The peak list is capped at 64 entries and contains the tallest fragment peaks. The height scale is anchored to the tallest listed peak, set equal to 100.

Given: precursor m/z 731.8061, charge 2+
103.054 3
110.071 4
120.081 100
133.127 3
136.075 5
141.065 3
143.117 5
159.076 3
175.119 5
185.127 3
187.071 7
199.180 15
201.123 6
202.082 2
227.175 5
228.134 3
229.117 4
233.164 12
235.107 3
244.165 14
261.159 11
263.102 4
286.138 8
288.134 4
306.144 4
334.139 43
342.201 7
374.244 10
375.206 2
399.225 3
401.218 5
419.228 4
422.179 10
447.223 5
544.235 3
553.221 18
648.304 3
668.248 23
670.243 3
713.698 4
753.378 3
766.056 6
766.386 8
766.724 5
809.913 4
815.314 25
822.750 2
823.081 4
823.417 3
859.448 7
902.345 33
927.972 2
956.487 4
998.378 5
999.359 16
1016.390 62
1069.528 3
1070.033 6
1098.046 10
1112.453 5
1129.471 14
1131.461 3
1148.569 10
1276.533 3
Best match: ADFLNSFDMSC[+57.0215]R
P(correct): 0.99
Close rivals: none
Molecular formula: C61H91N17O21S2
Calculated monoisotopic mass: 1461.6017 Da
Precursor error: -2.8 ppm
Bonds covered: 9 of 11
Precursor neutral mass: 1461.598 Da
Order not fixed by the main ion series: A1-D2, S10-C11
Marked peaks: 175.119 -> y1; 422.179 -> y3; 553.221 -> y4; 668.248 -> y5; 815.314 -> y6; 902.345 -> y7; 1016.390 -> y8; 1129.471 -> y9; 1276.533 -> y10; 187.071 -> b2; 334.139 -> b3; 447.223 -> b4; 998.378 -> y8-H2O; 999.359 -> y8-NH3; 1112.453 -> y9-NH3; 544.235 -> b5-NH3; 159.076 -> a2; 306.144 -> a3; 419.228 -> a4; 202.082 -> internal NS; 228.134 -> internal LN; 233.164 -> internal FL-CO; 235.107 -> internal SF; 261.159 -> internal FL; 263.102 -> internal DF; 120.081 -> immonium F

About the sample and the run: Source species: Homo sapiens. Experimental condition: extract: whole proteome; method: triplex SILAC (light/medium/heavy), basic reversed-phase fractionation, Q Exactive; silac mix: light lenalidomide 1 uM, medium lenalidomide 10 uM, heavy DMSO; fraction: 11. Fragmentation | HCD.